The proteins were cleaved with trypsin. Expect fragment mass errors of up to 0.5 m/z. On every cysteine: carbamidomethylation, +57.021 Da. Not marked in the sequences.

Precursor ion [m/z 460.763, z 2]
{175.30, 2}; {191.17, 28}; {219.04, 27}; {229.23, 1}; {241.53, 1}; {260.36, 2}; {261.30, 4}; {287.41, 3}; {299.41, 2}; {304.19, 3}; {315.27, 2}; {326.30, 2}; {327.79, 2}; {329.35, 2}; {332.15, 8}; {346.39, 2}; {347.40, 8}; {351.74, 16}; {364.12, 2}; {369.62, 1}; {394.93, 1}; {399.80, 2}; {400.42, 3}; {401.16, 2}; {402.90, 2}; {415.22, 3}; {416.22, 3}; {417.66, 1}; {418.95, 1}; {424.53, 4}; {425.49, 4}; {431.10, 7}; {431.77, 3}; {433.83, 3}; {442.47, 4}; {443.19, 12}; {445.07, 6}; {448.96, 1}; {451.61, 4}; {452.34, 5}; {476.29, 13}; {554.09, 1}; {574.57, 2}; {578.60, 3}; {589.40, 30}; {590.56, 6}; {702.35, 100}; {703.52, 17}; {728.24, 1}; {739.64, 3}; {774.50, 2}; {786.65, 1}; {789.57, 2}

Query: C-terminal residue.
Lysine, i.e. K.

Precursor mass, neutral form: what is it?
First m/z − 1.00728, then × 2: 919.511 Da.

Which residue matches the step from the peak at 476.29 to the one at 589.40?
The observed gap, 113.11, agrees with the residue mass of leucine or isoleucine (L/I), 113.08.

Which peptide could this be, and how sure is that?
AFLIEEAK (probable)

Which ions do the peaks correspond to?
191.17 → a2
219.04 → b2
304.19 → a3
332.15 → b3
351.74 → y6^2
476.29 → y4
589.40 → y5
590.56 → y5+i
702.35 → y6
774.50 → b7

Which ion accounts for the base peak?
The signal at m/z 702.35 corresponds to y6, namely the last 6 residues (LIEEAK), charge 1+.

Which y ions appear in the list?
y4, y5 and y6.

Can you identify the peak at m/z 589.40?
The signal at m/z 589.40 is annotated y5: the last 5 residues (IEEAK), charge 1+.

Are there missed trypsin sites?
No missed sites.